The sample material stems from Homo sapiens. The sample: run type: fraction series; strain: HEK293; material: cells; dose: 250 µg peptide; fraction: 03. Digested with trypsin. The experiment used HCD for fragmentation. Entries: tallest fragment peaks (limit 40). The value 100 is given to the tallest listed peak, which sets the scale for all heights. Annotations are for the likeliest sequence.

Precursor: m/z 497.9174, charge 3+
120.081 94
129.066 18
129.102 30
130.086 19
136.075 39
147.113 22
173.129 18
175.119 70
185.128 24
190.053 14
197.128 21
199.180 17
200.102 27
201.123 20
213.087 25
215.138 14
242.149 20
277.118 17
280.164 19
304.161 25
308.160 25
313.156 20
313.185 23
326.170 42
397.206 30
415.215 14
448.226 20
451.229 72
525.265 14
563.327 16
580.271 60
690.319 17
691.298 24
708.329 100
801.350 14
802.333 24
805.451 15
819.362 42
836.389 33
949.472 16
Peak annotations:
- y1 +R, 175.119
- y2 +Q(deam), 304.161
- y3 +F, 451.229
- y4 +E, 580.271
- y5 +Q, 708.329
- y6 +Q, 836.389
- y7 +L, 949.472
- b4, 415.215
- y5-H2O, 690.319
- y5-NH3, 691.298
- y6-NH3, 819.362
- b2-H2O, 213.087
- b3-H2O, 326.170
- b4-H2O, 397.206
- b5-H2O, 525.265
- internal-LA, 185.128
- internal-TL-H2O, 197.128
- internal-AQ, 200.102
- internal-TL, 215.138
- internal-QL, 242.149
- internal-EF, 277.118
- internal-LAQ, 313.185
- imm F, 120.081
First choice: ETLAQLQQEFQ(deam)R 99%
Elemental formula: C64H102N18O23
Monoisotopic mass: 1490.7365 Da
Bond coverage: 8 of 11
Organism: Homo sapiens
Measured neutral mass: 1490.730 Da